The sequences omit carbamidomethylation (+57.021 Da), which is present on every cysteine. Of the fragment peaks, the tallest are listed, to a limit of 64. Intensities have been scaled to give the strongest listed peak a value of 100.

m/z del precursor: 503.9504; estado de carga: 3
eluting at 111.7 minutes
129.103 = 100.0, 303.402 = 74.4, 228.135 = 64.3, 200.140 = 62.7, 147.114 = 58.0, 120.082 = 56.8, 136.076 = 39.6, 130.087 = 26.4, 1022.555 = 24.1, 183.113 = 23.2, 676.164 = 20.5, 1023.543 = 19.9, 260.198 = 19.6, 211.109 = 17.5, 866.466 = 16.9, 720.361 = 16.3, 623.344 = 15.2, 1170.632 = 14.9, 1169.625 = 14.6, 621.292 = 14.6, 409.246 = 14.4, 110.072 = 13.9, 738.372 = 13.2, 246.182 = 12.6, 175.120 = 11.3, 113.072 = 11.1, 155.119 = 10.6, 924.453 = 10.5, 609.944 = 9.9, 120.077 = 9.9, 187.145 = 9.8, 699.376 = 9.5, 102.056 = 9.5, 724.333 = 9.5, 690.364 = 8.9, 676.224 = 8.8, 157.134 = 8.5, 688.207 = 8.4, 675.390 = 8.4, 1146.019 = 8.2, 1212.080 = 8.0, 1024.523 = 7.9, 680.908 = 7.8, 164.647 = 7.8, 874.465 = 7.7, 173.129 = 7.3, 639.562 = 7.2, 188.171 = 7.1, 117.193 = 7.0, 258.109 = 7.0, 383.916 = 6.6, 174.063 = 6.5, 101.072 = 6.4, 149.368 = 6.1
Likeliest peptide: INIFGVKDVDYVK
Probability correct: 0.99
Competing matches: none found
Mods: none
Precursor error: +3.6 ppm
Measured neutral mass: 1508.829 Da
Annotation:
| m/z | ion |
|---|---|
| 120.08 | Imm-F |
| 129.10 | y1-H2O |
| 130.09 | y1-NH3 |
| 136.08 | Imm-Y |
| 147.11 | y1 |
| 200.14 | a2 |
| 211.11 | b2-NH3 |
| 228.14 | b2 |
| 246.18 | y2 |
| 409.25 | y3 |
| 623.34 | y5 |
| 690.36 | y12-NH3++ |
| 720.36 | y6-H2O |
| 738.37 | y6 |
| 866.47 | y7 |
| 1022.56 | y9 |
| 1169.63 | y10 |
| 1170.63 | y10 isotope |

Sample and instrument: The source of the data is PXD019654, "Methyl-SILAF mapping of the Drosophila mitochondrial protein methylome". The sample material stems from Drosophila melanogaster. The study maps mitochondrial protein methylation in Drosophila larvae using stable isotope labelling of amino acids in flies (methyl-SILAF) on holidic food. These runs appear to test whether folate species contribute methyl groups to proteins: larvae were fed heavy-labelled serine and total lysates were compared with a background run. The protease here was trypsin. MS2 fragmentation method: HCD.